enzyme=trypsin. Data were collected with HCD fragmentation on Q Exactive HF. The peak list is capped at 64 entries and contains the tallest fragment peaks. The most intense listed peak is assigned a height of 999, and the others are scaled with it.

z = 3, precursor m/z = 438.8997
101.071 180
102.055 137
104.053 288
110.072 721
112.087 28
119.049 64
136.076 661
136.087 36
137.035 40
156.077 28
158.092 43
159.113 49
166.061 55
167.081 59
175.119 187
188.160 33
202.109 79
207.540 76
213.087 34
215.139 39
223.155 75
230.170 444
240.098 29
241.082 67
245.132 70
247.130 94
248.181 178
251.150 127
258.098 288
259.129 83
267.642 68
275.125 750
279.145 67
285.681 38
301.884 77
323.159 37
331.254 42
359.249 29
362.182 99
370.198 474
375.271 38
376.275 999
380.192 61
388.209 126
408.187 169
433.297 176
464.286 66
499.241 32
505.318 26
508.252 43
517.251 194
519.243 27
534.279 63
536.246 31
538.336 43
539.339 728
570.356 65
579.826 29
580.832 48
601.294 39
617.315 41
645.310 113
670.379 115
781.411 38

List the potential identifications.
HHLEQMYK(+229.16) (near certain)

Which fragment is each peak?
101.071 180 immonium Q
102.055 137 immonium E
104.053 288 immonium M
110.072 721 immonium H
112.087 28 none
119.049 64 none
136.076 661 immonium Y
136.087 36 none
137.035 40 none
156.077 28 none
158.092 43 none
159.113 49 none
166.061 55 none
167.081 59 none
175.119 187 none
188.160 33 none
202.109 79 none
207.540 76 none
213.087 34 none
215.139 39 none
223.155 75 internal HL-28
230.170 444 intact tag
240.098 29 none
241.082 67 none
245.132 70 none
247.130 94 a2
248.181 178 none
251.150 127 internal HL
258.098 288 none
259.129 83 b4(2+)
267.642 68 none
275.125 750 b2
279.145 67 none
285.681 38 none
301.884 77 none
323.159 37 b5(2+)
331.254 42 none
359.249 29 y1-17
362.182 99 internal HLE-18
370.198 474 b3-18
375.271 38 none
376.275 999 y1
380.192 61 internal HLE
388.209 126 b3
408.187 169 none
433.297 176 none
464.286 66 none
499.241 32 b4-18
505.318 26 none
508.252 43 internal HLEQ
517.251 194 b4
519.243 27 none
534.279 63 none
536.246 31 none
538.336 43 none
539.339 728 y2
570.356 65 none
579.826 29 none
580.832 48 none
601.294 39 none
617.315 41 a5
645.310 113 b5
670.379 115 y3
781.411 38 y4-17